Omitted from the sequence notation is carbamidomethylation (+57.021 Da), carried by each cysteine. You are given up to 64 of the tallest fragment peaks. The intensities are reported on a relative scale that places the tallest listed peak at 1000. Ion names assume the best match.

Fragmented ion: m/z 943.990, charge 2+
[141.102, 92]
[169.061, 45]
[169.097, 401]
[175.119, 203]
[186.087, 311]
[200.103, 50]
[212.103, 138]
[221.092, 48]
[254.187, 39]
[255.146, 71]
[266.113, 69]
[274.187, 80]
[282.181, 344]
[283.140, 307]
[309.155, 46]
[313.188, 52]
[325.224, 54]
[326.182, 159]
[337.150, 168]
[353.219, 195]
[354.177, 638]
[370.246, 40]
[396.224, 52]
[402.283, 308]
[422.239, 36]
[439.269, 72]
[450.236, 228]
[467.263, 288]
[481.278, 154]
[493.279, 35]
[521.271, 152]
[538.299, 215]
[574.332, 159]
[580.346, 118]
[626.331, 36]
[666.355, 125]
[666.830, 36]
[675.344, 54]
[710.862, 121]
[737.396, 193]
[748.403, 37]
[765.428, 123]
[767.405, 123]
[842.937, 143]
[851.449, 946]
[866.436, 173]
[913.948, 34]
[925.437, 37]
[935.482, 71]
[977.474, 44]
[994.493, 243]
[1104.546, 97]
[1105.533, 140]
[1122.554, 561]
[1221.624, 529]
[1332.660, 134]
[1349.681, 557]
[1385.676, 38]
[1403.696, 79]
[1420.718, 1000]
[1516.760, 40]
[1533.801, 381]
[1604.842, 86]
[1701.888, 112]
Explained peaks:
175.119: y1 +R
274.187: y2 +V
402.283: y3 +K
574.332: y5 +GD
737.396: y6 +Y
866.436: y7 +E
994.493: y8 +Q
1122.554: y9 +Q
1221.624: y10 +V
1349.681: y11 +Q
675.344: y11^2+
1420.718: y12 +A
710.862: y12^2+
1533.801: y13 +L
767.405: y13^2+
1604.842: y14 +A
1701.888: y15 +P
851.449: y15^2+
186.087: b2 +AN
283.140: b3 +P
354.177: b4 +A
467.263: b5 +L
538.299: b6 +A
666.355: b7 +Q
765.428: b8 +V
977.474: y8-NH3
1104.546: y9-H2O
1105.533: y9-NH3
1332.660: y11-NH3
666.830: y11-NH3^2+
1403.696: y12-NH3
842.937: y15-NH3^2+
169.061: b2-NH3
266.113: b3-NH3
337.150: b4-NH3
450.236: b5-NH3
521.271: b6-NH3
748.403: b8-NH3
255.146: a3
326.182: a4
439.269: a5
935.482: precursor-NH3^2+
141.102: internal PA-CO
169.097: internal PA
200.103: internal AQ
212.103: internal NP
221.092: internal YG
282.181: internal PAL
313.188: internal LAQ
353.219: internal PALA
396.224: internal NPAL
481.278: internal PALAQ
580.346: internal PALAQV
Candidate sequences:
* ANPALAQVQQEYGDKVR (secure)
Modifications: none
Theoretical neutral mass: 1885.9646 Da
Matched intensity: 96%
Backbone bonds with an ion: 14 of 16
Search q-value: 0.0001
Organism: Myxococcus xanthus
Order taken from the database: A1-N2, G13-D14

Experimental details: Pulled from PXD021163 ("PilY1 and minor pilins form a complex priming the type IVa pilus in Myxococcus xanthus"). Sampled organism(s): Myxococcus xanthus DK 1622. Recorded for this sample: strain: DK1622 derivative. The proteins were cleaved with trypsin. The instrument was Q Exactive.